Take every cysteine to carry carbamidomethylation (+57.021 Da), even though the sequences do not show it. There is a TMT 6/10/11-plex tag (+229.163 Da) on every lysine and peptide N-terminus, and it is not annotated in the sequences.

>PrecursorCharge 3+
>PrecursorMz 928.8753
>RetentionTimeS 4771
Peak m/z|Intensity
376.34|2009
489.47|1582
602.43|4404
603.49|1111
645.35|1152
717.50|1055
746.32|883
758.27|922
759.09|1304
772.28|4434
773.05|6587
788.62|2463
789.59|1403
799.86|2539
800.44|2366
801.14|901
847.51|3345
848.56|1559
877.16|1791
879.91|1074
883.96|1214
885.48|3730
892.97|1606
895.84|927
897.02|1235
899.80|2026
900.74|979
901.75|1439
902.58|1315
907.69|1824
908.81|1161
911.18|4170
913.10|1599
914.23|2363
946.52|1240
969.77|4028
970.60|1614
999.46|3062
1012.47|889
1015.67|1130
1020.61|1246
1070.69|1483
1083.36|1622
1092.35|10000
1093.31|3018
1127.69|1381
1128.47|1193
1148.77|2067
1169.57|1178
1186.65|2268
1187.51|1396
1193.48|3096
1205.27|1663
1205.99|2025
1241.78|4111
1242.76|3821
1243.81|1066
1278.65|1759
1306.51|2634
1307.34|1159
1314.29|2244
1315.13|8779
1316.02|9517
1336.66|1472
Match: GIMNTTPLEKPENLADILK
Chance of being right: 0.99
Intensity explained: 47%; From protein: Protein TASOR (Tasor, Q69ZR9); Precursor neutral mass: 2783.604 Da
Annotated peaks: 376.34 y1, 489.47 y2, 602.43 y3, 603.49 y3 13C, 645.35 b4, 717.50 y4, 772.28 b10++, 788.62 y5, 789.59 y5 13C, 847.51 b6, 848.56 b6 13C, 885.48 b12++, 901.75 y6, 969.77 y13++, 999.46 b14++, 1015.67 y7, 1070.69 y15++, 1083.36 b16-H2O++, 1092.35 b16++, 1127.69 y16++ or y8-NH3, 1148.77 b17++, 1186.65 b9, 1187.51 b9 13C, 1193.48 y17++, 1205.27 b18++, 1241.78 y9, 1242.76 y9 13C

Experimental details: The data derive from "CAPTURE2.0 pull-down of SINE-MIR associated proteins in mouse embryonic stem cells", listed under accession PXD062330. The sample was taken from Mus musculus. Recorded for this sample: strain: embryonic stem cells; material: cells; extract: CAPTURE2.0 biotin pull-down (biotinylated dCas9 with MIR-targeting sgRNAs). Proteolytic enzyme: trypsin. Acquisition: CID on Orbitrap Eclipse. Fragment masses are of low resolution, good to about 0.5 m/z.